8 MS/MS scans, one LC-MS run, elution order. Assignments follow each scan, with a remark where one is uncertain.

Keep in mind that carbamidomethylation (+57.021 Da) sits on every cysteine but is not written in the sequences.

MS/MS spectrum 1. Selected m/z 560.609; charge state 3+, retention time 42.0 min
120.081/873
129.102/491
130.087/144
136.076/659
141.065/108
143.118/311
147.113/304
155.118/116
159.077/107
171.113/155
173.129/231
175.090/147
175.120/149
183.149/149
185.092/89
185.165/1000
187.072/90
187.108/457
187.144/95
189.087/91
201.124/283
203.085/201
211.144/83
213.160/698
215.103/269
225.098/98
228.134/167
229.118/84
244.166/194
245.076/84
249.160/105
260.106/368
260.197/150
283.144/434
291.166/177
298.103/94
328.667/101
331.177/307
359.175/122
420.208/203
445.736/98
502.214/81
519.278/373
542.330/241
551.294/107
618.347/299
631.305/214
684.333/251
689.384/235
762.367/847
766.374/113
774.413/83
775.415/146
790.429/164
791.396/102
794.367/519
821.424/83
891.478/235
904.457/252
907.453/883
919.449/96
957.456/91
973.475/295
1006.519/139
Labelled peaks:
y1 +K: 147.11
y8: 973.48
y12^2: 684.33
y1-H2O: 129.10
y1-NH3: 130.09
a2: 283.14
imm(F): 120.08
imm(Y): 136.08
Matches:
#1 FYGISHPFQHTSEK selected as M+2: 45%

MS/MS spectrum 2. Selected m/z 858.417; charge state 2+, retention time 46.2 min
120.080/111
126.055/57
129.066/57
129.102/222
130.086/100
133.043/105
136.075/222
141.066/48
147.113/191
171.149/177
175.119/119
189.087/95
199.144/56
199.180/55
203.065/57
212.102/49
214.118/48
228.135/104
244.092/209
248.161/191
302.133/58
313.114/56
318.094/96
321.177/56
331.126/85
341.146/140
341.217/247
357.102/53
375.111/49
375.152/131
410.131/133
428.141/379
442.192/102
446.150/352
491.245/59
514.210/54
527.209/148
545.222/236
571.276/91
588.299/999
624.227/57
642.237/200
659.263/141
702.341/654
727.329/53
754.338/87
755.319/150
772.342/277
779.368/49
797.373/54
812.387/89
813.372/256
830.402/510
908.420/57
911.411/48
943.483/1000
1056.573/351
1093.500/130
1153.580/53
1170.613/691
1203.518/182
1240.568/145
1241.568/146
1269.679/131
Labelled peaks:
y1 +K: 147.11
y2 +T: 248.16
y4 +NE: 491.25
y5 +P: 588.30
y6 +N: 702.34
y7 +Q: 830.40
y8 +I: 943.48
y9 +I: 1056.57
y10 +N: 1170.61
y11 +V: 1269.68
b2 +AG: 129.07
b3 +D: 244.09
b4 +S: 331.13
b5 +D: 446.15
b6 +V: 545.22
b7 +N: 659.26
b8 +I: 772.34
y1-H2O: 129.10
y1-NH3: 130.09
y5-NH3: 571.28
y7-H2O: 812.39
y7-NH3: 813.37
y10-NH3: 1153.58
b4-H2O: 313.11
b5-H2O: 428.14
b6-H2O: 527.21
b7-NH3: 642.24
b8-H2O: 754.34
b8-NH3: 755.32
internal DS: 203.07
internal NP: 212.10
internal VN: 214.12
internal NI: 228.14
internal SDV: 302.13
internal DSD: 318.09
internal PNE: 341.15
internal NII: 341.22
internal PNET: 442.19
Matches:
#1 AGDSDVNIIQNPNETK selected as M+1: 99%

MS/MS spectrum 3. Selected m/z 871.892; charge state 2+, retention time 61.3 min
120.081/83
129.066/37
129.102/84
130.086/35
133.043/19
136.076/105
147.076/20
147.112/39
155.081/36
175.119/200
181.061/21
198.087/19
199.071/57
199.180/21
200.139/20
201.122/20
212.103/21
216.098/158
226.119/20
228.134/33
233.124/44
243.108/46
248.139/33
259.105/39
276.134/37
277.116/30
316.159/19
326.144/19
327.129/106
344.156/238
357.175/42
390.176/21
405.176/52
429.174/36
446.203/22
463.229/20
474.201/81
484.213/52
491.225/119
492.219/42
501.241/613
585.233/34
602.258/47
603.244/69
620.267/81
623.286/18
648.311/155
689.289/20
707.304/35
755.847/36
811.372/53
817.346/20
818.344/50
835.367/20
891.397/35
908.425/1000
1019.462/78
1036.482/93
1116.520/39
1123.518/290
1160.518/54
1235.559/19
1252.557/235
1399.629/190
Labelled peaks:
y1 +R: 175.12
y4 +PND: 501.24
y5 +F: 648.31
y6 +Y: 811.37
y7 +P: 908.43
y8 +Q: 1036.48
y9 +S: 1123.52
y10 +E: 1252.56
y11 +F: 1399.63
b2 +TN: 216.10
b3 +Q: 344.16
b4 +F: 491.23
b5 +E: 620.27
b6 +S: 707.30
y4-NH3: 484.21
y7-NH3: 891.40
y7-NH3^2: 446.20
y8-NH3: 1019.46
b2-H2O: 198.09
b2-NH3: 199.07
b3-H2O: 326.14
b3-NH3: 327.13
b4-NH3: 474.20
b5-H2O: 602.26
b5-NH3: 603.24
b6-H2O: 689.29
b7-H2O: 817.35
a3: 316.16
a4: 463.23
internal PN: 212.10
internal QP: 226.12
internal NQ: 243.11
internal QF-CO: 248.14
internal FE-H2O: 259.11
internal QF: 276.13
internal FE: 277.12
internal NQF: 390.18
internal QFE: 405.18
imm(F): 120.08
imm(Y): 136.08
Matches:
#1 TNQFESQPYFPNDR: 99%

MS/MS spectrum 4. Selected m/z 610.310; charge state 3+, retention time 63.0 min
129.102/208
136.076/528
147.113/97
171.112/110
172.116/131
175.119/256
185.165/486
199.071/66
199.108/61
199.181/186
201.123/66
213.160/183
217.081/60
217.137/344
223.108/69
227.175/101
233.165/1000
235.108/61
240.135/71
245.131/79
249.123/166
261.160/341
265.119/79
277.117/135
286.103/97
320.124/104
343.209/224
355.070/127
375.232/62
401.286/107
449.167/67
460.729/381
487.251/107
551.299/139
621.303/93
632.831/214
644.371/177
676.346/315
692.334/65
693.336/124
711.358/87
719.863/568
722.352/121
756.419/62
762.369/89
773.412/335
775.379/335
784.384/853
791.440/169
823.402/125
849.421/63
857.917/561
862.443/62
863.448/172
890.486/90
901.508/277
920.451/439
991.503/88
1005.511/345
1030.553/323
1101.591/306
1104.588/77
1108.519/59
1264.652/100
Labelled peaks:
y1 +R: 175.12
y3 +LL: 401.29
y5 +NE: 644.37
y6 +E: 773.41
y7 +K: 901.51
y8 +E: 1030.55
y9 +A: 1101.59
y9^2: 551.30
y10 +Y: 1264.65
y10^2: 632.83
y11^2 +S: 676.35
y12^2 +S: 719.86
y13^2 +E: 784.38
y14^2 +F: 857.92
b2 +IF: 261.16
y13-H2O^2: 775.38
a2: 233.17
internal ES-H2O: 199.07
internal LL-CO: 199.18
internal ES: 217.08
internal LL: 227.18
internal YA: 235.11
internal FE-CO: 249.12
internal FE: 277.12
imm(Y): 136.08
Matches:
#1 IFESSYAEKENELLR selected as M+1: 99%

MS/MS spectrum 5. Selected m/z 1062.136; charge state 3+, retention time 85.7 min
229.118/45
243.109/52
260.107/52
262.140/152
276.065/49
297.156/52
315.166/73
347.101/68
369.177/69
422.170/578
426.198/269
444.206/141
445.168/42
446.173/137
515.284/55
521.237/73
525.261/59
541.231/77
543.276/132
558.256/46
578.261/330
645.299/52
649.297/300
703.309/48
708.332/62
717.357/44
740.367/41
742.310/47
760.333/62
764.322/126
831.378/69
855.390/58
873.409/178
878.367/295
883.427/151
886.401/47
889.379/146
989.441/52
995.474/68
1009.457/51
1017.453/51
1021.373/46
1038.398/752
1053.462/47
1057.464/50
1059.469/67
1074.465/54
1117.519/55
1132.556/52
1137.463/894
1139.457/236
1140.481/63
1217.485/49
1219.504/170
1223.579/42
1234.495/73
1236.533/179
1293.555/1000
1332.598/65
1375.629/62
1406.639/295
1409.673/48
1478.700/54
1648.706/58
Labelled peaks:
y2 +DK: 262.14
y3 +C: 422.17
y4 +V: 521.24
y5 +G: 578.26
y6 +A: 649.30
y7 +D: 764.32
y8 +N: 878.37
y9 +C: 1038.40
y10 +V: 1137.46
y11 +V: 1236.53
y12 +G: 1293.56
y13 +L: 1406.64
b2 +EV: 229.12
b5 +SAG: 444.21
b6 +V: 543.28
b7 +C: 703.31
b8 +G: 760.33
b9 +I: 873.41
b11 +DA: 1059.47
b12 +C: 1219.50
b13 +I: 1332.60
b16 +SDN: 1648.71
y9-NH3: 1021.37
y19-H2O^2: 1053.46
b4-H2O: 369.18
b5-H2O: 426.20
b6-H2O: 525.26
a6: 515.28
internal NQ: 243.11
internal VC: 260.11
internal CD: 276.07
internal VSAG: 315.17
internal DAC: 347.10
internal SDNQ: 445.17
internal CGID: 446.17
Matches:
#1 EVSAGVCGIDACISDNQLGVVCNDAGVCDK selected as M+2: 98%

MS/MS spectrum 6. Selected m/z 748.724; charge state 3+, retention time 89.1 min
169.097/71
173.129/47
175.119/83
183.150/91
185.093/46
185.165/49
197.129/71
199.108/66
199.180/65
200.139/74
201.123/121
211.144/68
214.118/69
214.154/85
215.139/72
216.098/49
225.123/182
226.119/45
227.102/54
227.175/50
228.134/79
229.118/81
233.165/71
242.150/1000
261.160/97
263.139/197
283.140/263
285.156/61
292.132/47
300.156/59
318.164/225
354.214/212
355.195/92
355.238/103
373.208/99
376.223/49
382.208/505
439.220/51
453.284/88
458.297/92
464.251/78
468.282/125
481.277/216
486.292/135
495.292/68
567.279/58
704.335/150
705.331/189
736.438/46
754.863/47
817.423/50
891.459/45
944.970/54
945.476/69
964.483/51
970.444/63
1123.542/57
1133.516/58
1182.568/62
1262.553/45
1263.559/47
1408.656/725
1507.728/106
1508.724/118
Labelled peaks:
y3 +YEK: 439.22
y4 +Q: 567.28
y5 +H: 704.34
y6 +I: 817.42
y7 +F: 964.48
y9 +SM: 1182.57
y11 +PE: 1408.66
y12 +V: 1507.73
y16^2: 944.97
b2 +LQ: 242.15
b3 +L: 355.24
b7: 736.44
b2-NH3: 225.12
a2: 214.15
internal PAN: 283.14
internal ANV: 285.16
internal PANV: 382.21
internal PANVV: 481.28
internal PESMFI: 705.33
y16^2 iso1: 945.48
y12 iso1: 1508.72
Matches:
#1 LQLPANVVPESMFIHQYEK selected as M+1: 99%

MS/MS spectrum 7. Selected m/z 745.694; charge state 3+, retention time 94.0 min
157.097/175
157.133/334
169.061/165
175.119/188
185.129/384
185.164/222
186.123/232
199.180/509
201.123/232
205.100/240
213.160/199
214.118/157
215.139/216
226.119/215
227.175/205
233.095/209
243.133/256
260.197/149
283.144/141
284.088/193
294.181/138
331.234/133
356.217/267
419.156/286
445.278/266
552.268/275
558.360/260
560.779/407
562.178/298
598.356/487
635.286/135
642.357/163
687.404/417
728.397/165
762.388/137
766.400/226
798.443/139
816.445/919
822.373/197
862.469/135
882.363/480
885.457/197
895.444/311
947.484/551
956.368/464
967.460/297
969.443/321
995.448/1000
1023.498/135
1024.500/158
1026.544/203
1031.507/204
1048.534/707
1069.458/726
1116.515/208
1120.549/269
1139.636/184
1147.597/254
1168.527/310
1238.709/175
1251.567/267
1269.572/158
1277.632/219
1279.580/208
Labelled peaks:
y2 +IK: 260.20
y3 +A: 331.23
y4 +N: 445.28
y5 +L: 558.36
y6 +E: 687.40
y7 +E: 816.45
y8 +M: 947.48
y9 +T: 1048.53
y10 +V: 1147.60
y16^2: 885.46
y18^2 +DY: 1024.50
y9-NH3: 1031.51
b2-H2O: 169.06
b3-H2O: 284.09
b5-H2O: 562.18
b9-H2O: 956.37
b10-H2O: 1069.46
b11-H2O: 1168.53
b12-H2O: 1269.57
b12-H2O^2: 635.29
Matches:
#1 EGDYDLSHGLVTMEELNAIK selected as M+1: 99%

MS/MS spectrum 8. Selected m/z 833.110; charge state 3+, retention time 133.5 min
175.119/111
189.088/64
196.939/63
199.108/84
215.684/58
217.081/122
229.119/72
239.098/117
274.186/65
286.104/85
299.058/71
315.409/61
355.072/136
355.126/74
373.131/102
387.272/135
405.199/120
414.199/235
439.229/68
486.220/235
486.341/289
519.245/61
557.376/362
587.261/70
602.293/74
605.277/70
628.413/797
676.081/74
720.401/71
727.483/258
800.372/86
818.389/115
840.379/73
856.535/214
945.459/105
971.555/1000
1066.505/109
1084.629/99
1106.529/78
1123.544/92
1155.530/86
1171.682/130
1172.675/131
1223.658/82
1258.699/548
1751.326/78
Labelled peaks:
y1 +R: 175.12
y2 +V: 274.19
y3 +I: 387.27
y4 +V: 486.34
y5 +A: 557.38
y6 +A: 628.41
y7 +V: 727.48
y8 +E: 856.54
y9 +D: 971.56
y10 +I: 1084.63
y11 +S: 1171.68
y12 +S: 1258.70
b2 +DT: 217.08
b6: 605.28
b10: 1066.51
b11 +G: 1123.54
b3-H2O: 286.10
b4-H2O: 373.13
b5-H2O: 486.22
b6-H2O: 587.26
a2: 189.09
internal ID: 229.12
Matches:
#1 DTSSLTYANLGISSIDEVAAVIVR selected as M+3: 99%

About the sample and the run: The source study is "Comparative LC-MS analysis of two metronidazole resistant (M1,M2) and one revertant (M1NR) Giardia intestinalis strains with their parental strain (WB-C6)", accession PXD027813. The sample was prepared from Giardia lamblia ATCC 50803. Trophozoites grown to 80% confluence in TYI-S-33, PBS-washed pellets lysed in octyl glucopyranoside/6 M urea, reduced, alkylated, on-filter trypsin digest; label-free 150 min C18 reversed-phase gradient on Q Exactive Plus Orbitrap. Conditions of this sample: material: trophozoite cells; medium: TYI-S-33; strain: WB-C6; genotype: parental, metronidazole sensitive. Peptides were produced with trypsin as the protease. Fragment spectra were generated by HCD and measured on Q Exactive Plus.